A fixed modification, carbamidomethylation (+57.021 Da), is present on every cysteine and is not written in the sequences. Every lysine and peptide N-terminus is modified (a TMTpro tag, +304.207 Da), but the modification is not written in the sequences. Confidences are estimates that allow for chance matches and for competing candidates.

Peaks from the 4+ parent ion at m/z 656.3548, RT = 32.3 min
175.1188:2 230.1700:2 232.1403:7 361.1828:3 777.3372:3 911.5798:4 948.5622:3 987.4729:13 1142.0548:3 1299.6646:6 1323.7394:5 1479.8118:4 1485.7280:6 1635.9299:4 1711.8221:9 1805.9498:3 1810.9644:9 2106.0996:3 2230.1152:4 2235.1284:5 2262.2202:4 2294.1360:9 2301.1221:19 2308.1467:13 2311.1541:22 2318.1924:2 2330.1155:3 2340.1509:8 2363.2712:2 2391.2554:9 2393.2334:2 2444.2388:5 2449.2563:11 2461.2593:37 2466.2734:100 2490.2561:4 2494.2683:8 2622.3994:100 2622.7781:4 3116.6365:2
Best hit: SSKPEGEVGRPLGETEEGR - 0.99
Molecular formula: C98[13C]14H186N28[15N]4O39
Monoisotopic mass: 2621.3906 Da
Error: -0.2 ppm
Explained intensity: 38%
Cleavages seen: 8 of 18
Protein: Signal-induced proliferation-associated 1 like 3 (Sipa1l3, F1LYG2)
Position in protein: 300-318
Organism: Rattus norvegicus
Neutral mass: 2621.390 Da
Order not fixed by the main ion series: S1-K3, P4-E5, G6-E7, V8-R10, P11-L12, G13-E16
What each peak is:
175.1188 2 y(1)
230.1700 2 unassigned
232.1403 7 y(2)
361.1828 3 y(3)
777.3372 3 y(7)
911.5798 4 b(3)
948.5622 3 unassigned
987.4729 13 y(9)
1142.0548 3 unassigned
1299.6646 6 y(12)
1323.7394 5 b(7)
1479.8118 4 unassigned
1485.7280 6 y(14)
1635.9299 4 b(10)
1711.8221 9 y(16)
1805.9498 3 unassigned
1810.9644 9 unassigned
2106.0996 3 unassigned
2230.1152 4 unassigned
2235.1284 5 unassigned
2262.2202 4 b(16)
2294.1360 9 unassigned
2301.1221 19 unassigned
2308.1467 13 unassigned
2311.1541 22 unassigned
2318.1924 2 unassigned
2330.1155 3 unassigned
2340.1509 8 unassigned
2363.2712 2 a(17)
2391.2554 9 b(17)
2393.2334 2 unassigned
2444.2388 5 unassigned
2449.2563 11 unassigned
2461.2593 37 unassigned
2466.2734 100 unassigned
2490.2561 4 unassigned
2494.2683 8 unassigned
2622.3994 100 precursor
2622.7781 4 unassigned
3116.6365 2 unassigned

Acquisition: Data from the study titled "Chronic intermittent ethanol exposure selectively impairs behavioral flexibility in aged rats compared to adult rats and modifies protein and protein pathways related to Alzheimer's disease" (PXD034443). Sample origin: Rattus norvegicus. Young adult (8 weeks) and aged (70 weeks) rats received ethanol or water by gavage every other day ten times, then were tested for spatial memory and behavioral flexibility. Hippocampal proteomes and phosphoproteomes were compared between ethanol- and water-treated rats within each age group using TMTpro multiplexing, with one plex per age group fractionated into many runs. Protease used: trypsin. The peptides were measured on Q Exactive HF.